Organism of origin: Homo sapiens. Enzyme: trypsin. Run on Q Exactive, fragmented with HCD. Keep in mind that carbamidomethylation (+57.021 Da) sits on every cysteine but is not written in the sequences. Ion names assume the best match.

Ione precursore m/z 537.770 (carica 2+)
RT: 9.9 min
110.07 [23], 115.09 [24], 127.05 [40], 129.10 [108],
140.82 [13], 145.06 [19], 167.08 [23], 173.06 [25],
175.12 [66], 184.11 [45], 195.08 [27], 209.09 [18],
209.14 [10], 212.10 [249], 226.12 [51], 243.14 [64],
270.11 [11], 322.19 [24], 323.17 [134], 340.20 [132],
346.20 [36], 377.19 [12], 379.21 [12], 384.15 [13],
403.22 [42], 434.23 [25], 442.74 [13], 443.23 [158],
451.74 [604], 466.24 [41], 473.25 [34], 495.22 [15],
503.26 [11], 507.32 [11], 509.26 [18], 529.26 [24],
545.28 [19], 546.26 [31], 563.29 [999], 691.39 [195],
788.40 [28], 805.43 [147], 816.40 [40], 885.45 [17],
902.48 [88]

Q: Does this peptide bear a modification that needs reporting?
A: None.

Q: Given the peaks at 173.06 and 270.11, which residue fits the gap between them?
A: The distance between the peaks is 97.05, which fits the residue mass of proline (P), 97.05.

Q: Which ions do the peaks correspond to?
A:
m/z 175.12: y1 +R
m/z 322.19: y2 +F
m/z 379.21: y3 +G
m/z 466.24: y4 +S
m/z 563.29: y5 +P
m/z 691.39: y6 +K
m/z 346.20: y6(2+)
m/z 805.43: y7 +N
m/z 403.22: y7(2+)
m/z 902.48: y8 +P
m/z 451.74: y8(2+)
m/z 509.26: y9(2+) +D
m/z 173.06: b2 +GD
m/z 270.11: b3 +P
m/z 384.15: b4 +N
m/z 545.28: y5-H2O
m/z 546.26: y5-NH3
m/z 788.40: y7-NH3
m/z 885.45: y8-NH3
m/z 442.74: y8-H2O(2+)
m/z 443.23: y8-NH3(2+)
m/z 495.22: b5-NH3
m/z 145.06: a2
m/z 529.26: p-NH3(2+)
m/z 184.11: internal PN-CO
m/z 212.10: internal PN
m/z 243.14: internal NK
m/z 340.20: internal PNK

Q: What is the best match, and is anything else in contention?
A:
* GDPNKPSGFR - secure, 99%

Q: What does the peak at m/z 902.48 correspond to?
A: The ion observed at m/z 902.48 is y8. It represents the last 8 residues (PNKPSGFR), charge 1+.

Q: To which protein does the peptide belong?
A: PDZ and LIM domain protein 1 (PDLIM1, O00151), residues 229 to 238.